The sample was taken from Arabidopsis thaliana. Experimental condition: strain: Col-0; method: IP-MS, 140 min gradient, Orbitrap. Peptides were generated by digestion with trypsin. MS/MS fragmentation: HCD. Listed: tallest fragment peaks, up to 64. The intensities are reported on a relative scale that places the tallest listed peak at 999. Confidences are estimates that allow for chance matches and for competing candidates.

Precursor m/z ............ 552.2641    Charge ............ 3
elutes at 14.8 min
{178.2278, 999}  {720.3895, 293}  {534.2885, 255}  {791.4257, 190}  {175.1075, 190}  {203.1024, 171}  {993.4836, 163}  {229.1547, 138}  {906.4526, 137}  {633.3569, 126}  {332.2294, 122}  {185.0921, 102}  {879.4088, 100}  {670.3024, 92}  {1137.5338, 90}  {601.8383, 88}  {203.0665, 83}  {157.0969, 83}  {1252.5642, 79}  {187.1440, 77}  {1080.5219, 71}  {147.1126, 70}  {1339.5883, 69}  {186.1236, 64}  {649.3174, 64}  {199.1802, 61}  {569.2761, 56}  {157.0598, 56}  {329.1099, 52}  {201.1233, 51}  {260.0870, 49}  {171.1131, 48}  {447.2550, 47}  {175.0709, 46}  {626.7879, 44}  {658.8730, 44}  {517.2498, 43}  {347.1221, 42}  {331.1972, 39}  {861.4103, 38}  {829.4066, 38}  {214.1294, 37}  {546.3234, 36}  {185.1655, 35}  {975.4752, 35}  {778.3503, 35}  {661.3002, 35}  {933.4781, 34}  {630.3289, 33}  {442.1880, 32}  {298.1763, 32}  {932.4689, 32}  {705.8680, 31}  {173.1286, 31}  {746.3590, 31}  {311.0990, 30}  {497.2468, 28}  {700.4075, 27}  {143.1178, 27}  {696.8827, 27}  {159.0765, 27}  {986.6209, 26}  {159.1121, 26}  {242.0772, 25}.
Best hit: TTISDGSSDASVSDGKK (prob. 0.99)
Molecular formula: C65H111N19O31
Monoisotopic mass: 1653.7693 Da
Intensity explained: 55%
Bond coverage: 14 of 16
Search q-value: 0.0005
Neutral mass: 1653.770 Da
Termini: one end was not made by the enzyme
Order not fixed by the main ion series: G15-K16
Peak labels: y1 at 147.1126, SS-18 internal at 157.0598, AS internal at 159.0765, IS-28 internal at 173.1286, SS internal at 175.0709, a2 at 175.1075, b2-18 at 185.0921, GK internal at 186.1236, IS internal at 201.1233, SD internal at 203.0665, b2 at 203.1024, SDG-18 internal at 242.0772, SDG internal at 260.0870, b3-18 at 298.1763, y3 at 332.2294, SDGS internal at 347.1221, y4 at 447.2550, y10^2 at 497.2468, y5 at 534.2885, y12^2 at 569.2761, y13^2 at 626.7879, y6 at 633.3569, y14-18^2 at 661.3002, y14^2 at 670.3024, y7 at 720.3895, y8 at 791.4257, y9 at 906.4526, y10-18 at 975.4752, y10 at 993.4836, y11 at 1080.5219, y12 at 1137.5338, y13 at 1252.5642, y14 at 1339.5883